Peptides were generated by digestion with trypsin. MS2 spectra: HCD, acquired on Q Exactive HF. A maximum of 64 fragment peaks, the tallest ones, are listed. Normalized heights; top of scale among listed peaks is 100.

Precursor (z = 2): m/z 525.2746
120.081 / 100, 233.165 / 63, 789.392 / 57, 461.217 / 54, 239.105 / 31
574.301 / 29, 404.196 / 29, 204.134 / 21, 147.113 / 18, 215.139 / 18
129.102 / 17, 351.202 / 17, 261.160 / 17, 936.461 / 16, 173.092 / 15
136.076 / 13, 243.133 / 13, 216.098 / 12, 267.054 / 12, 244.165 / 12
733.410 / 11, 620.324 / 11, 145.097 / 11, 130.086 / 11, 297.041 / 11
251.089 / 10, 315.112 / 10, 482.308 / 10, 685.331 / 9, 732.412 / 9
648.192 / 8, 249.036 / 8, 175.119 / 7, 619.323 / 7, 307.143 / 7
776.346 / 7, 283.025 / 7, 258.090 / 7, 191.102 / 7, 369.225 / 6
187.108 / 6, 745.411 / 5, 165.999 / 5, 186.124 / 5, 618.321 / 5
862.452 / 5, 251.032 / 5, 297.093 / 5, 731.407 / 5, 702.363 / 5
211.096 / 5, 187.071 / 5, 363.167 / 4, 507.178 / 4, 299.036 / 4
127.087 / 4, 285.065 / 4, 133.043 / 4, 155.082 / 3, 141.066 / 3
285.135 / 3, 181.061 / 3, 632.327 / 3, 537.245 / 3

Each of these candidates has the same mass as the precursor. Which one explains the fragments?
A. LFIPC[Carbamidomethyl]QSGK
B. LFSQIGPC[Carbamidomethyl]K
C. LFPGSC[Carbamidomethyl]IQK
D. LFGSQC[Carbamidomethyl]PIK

B, sequence LFSQIGPC[Carbamidomethyl]K.

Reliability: 99%
Marked peaks: imm F 120.08; int. GP-CO 127.09; y1-H2O+ 129.10; y1-NH3+ 130.09; imm C(cam) 133.04; y1+ 147.11; int. GP 155.08; int. SQ 216.10; a2+ 233.17; int. PC[Carbamidomethyl] 258.09; b2+ 261.16; y2+ 307.14; int. GPC[Carbamidomethyl] 315.11; int. FSQ 363.17; y3+ 404.20; y4+ 461.22; y5+ 574.30; y6-NH3+ 685.33; y6+ 702.36; y7+ 789.39; y8+ 936.46